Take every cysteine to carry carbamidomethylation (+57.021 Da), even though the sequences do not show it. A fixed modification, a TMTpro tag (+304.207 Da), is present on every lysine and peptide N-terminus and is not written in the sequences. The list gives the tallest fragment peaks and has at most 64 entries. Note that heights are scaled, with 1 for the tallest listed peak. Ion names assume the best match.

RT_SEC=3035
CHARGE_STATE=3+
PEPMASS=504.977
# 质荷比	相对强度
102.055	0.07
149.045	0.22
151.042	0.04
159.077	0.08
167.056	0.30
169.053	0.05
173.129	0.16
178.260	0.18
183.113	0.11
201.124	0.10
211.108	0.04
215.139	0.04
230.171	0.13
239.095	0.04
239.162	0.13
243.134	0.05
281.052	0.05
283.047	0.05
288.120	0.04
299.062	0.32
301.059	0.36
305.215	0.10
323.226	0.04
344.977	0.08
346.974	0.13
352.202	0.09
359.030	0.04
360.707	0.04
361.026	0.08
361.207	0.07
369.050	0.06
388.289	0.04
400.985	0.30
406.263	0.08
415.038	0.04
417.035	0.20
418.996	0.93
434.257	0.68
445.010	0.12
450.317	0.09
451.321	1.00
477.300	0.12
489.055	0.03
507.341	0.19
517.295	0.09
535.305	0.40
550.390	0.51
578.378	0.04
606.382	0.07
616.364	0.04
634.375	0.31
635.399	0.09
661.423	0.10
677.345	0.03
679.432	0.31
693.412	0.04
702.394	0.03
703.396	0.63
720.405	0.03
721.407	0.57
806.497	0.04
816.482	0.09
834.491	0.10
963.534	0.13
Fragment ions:
y1+: 451.321
y2+: 550.390
y3+: 679.432
b1+: 434.257
b2+: 535.305
b3+: 634.375
b4+: 721.407
b5+: 834.491
b6+: 963.534
y3-H2O+: 661.423
b2-H2O+: 517.295
b3-H2O+: 616.364
b4-H2O+: 703.396
b5-H2O+: 816.482
a1+: 406.263
a3+: 606.382
a4+: 693.412
a5+: 806.497
int(TV-CO): 173.129
int(TV-H2O): 183.113
int(TV): 201.124
int(IE-CO): 215.139
int(IE): 243.134
immonium E: 102.055
cleaved tag: 305.215
Best match: ETVSIEVK (very strong)
PTMs: only the fixed ones
Elemental formula: C55[13C]14H119N11[15N]4O21
Share of listed intensity explained: 54%
From protein: Methyl-CpG-binding protein 2 (Mecp2, Q9Z2D6)
Location: 310-317
Protein's organism: Mus musculus
Order not shown by the fragments: none

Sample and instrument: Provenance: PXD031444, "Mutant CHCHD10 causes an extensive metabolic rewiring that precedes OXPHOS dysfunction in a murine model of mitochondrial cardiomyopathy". The sample under study is from Mus musculus. Experimental condition: material: heart. Digestion of the proteins employed trypsin. MS2 spectra: HCD, acquired on Orbitrap Fusion Lumos.